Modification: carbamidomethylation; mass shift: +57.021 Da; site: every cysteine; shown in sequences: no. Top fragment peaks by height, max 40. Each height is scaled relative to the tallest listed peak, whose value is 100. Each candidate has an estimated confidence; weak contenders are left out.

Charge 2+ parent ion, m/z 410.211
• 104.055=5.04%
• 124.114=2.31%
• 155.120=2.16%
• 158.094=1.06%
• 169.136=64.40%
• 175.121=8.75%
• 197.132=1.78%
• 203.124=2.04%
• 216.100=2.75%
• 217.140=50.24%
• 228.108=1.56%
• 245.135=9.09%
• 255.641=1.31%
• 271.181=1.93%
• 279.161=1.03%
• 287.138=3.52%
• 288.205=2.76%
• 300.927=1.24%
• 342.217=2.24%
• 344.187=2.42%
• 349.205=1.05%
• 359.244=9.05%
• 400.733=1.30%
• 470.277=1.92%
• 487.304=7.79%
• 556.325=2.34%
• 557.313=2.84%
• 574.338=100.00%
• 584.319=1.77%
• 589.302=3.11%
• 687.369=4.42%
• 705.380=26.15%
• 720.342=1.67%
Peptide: VMDELGR
Match probability: 90%
Next best: none
Modifications: none | Formula: C33H58N10O12S | Cleavages seen: 3 of 6 | Protein match: Sugar-binding domain-containing protein (RAK27_08495, A0AAW9JPX4) | Location: 123-129 | Observed mass: 818.407 Da | Residues whose order the peaks leave open: D3-G6
Annotation:
m/z 104.055: immonium M
m/z 158.094: y1-NH3
m/z 175.121: y1
m/z 203.124: a2
m/z 589.302: y5
m/z 720.342: y6

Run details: Recorded for this sample: material: bacterial cells; medium: meat simulation medium; time: exponential growth phase. Digested with trypsin. The instrument in this experiment was Q Exactive HF-X; ions were fragmented by HCD.